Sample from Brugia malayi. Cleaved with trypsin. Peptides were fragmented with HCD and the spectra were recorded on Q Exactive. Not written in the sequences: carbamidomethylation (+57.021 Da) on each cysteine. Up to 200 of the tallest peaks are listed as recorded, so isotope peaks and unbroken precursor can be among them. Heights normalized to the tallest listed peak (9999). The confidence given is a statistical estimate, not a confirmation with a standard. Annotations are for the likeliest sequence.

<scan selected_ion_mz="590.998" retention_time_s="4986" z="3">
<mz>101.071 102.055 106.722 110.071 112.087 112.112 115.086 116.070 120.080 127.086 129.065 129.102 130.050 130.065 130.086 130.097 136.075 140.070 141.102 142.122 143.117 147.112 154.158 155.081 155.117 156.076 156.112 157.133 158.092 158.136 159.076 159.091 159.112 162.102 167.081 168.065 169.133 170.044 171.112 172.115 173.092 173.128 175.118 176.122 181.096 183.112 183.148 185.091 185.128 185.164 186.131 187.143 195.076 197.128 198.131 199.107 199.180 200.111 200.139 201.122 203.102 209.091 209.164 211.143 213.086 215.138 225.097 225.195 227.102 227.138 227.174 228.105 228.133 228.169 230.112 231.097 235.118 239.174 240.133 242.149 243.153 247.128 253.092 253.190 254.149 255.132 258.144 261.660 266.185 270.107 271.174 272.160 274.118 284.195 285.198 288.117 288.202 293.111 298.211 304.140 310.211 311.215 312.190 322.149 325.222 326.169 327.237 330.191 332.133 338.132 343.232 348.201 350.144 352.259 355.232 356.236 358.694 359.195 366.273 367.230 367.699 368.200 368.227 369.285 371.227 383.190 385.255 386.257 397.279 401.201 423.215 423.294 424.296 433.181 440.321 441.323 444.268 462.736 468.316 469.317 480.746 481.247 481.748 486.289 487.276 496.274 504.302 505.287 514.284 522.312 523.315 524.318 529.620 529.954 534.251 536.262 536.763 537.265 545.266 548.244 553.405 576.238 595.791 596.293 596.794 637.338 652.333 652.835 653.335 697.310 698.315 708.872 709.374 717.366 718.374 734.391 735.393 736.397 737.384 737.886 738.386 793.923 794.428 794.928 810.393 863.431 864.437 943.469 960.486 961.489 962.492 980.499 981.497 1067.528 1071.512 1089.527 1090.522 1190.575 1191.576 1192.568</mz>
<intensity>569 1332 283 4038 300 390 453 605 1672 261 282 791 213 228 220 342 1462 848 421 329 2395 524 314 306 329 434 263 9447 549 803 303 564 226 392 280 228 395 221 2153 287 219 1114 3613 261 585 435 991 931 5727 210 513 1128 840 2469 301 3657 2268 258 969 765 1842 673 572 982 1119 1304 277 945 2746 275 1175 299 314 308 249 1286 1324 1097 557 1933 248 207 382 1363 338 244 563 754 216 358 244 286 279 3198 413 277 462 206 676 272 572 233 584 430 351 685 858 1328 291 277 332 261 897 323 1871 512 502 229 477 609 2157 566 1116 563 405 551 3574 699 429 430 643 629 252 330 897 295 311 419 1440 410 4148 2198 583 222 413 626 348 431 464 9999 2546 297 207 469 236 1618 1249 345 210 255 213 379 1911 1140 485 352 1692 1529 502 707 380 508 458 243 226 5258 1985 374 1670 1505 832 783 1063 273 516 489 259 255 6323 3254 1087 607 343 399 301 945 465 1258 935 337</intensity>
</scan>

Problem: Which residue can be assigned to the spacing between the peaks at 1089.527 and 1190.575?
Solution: The observed gap, 101.048, agrees with the residue mass of threonine (T), 101.048.

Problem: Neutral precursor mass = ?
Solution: From (m/z − 1.00728) × 3 we get 1769.972 Da.

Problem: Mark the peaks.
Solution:
175.12,y1 +R
288.20,y2 +L
385.26,y3 +P
522.31,y4 +H
261.66,y4²⁺
637.34,y5 +D
734.39,y6 +P
367.70,y6²⁺
863.43,y7 +E
960.49,y8 +P
480.75,y8²⁺
1089.53,y9 +E
545.27,y9²⁺
1190.58,y10 +T
595.79,y10²⁺
652.33,y11²⁺ +I
708.87,y12²⁺ +L
737.38,y13²⁺ +G
793.92,y14²⁺ +L
529.62,y14³⁺
185.13,b2 +AL
298.21,b3 +L
355.23,b4 +G
468.32,b5 +L
158.09,y1-NH3
271.17,y2-NH3
368.23,y3-NH3
504.30,y4-H2O
505.29,y4-NH3
717.37,y6-NH3
358.69,y6-H2O²⁺
423.22,y7-H2O²⁺
1071.51,y9-H2O
536.26,y9-H2O²⁺
157.13,a2
327.24,a4
440.32,a5
143.12,internal LG-CO
171.11,internal LG
183.15,internal PL-CO
185.09,internal PD-CO
187.14,internal IT-CO
197.13,internal IT-H2O
199.11,internal EP-CO
199.18,internal LL-CO
203.10,internal TE-CO
209.09,internal EP-H2O
211.14,internal PL
213.09,internal PD
215.14,internal IT
225.10,internal DH-CO
227.10,internal EP
227.17,internal LL
231.10,internal TE
235.12,internal HP
253.09,internal DH
284.20,internal LLG
348.20,internal HPL
350.14,internal PDH
397.28,internal LLGL
576.24,internal PEPDH
102.06,Imm-E
110.07,Imm-H
112.09,Imm-R-NH3
158.14,a2 13C
172.12,internal LG 13C
176.12,y1 13C
186.13,b2 13C
198.13,internal IT-H2O 13C
200.11,internal EP-CO 13C
228.11,internal EP 13C
285.20,internal LLG 13C
356.24,b4 13C
359.20,y6-H2O²⁺ 13C
368.20,y6²⁺ 13C
386.26,y3 13C
441.32,a5 13C
469.32,b5 13C
481.25,y8²⁺ 13C
481.75,y8²⁺ 13C2
523.32,y4 13C
524.32,y4 13C2
536.76,y9-H2O²⁺ 13C
537.27,y9-H2O²⁺ 13C2
596.29,y10²⁺ 13C
596.79,y10²⁺ 13C2
652.84,y11²⁺ 13C
653.34,y11²⁺ 13C2
709.37,y12²⁺ 13C
718.37,y6-NH3 13C
735.39,y6 13C
736.40,y6 13C2
737.89,y13²⁺ 13C
738.39,y13²⁺ 13C2
794.43,y14²⁺ 13C
794.93,y14²⁺ 13C2
864.44,y7 13C
961.49,y8 13C
962.49,y8 13C2
1090.52,y9 13C
1191.58,y10 13C

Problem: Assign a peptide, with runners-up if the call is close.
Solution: ALLGLITEPEPDHPLR - high, 99%